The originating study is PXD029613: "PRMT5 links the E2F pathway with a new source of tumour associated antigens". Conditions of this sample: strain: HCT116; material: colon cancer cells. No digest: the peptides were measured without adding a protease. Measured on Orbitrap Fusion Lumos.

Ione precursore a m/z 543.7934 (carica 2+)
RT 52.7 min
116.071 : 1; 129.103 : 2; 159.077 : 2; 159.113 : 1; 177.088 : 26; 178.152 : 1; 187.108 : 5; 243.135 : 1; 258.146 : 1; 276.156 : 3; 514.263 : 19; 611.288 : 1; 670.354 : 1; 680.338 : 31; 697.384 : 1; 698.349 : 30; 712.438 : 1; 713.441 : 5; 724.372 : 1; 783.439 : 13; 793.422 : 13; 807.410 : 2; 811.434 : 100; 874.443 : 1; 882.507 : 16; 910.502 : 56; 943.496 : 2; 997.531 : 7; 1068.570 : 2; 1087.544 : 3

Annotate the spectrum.
* 159.077 = y2-H2O
* 159.113 = internal VS-CO
* 177.088 = y2
* 187.108 = internal VS
* 243.135 = internal EL
* 258.146 = y3-H2O
* 276.156 = y3
* 514.263 = b4
* 670.354 = a6
* 680.338 = b6-H2O
* 698.349 = b6
* 783.439 = a7
* 793.422 = b7-H2O
* 811.434 = b7
* 882.507 = a8
* 910.502 = b8
* 997.531 = b9

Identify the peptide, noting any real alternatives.
RELDPSLVSA - 0.99

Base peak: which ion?
m/z 811.434 represents b7, namely the first 7 residues (RELDPSL), charge 1+.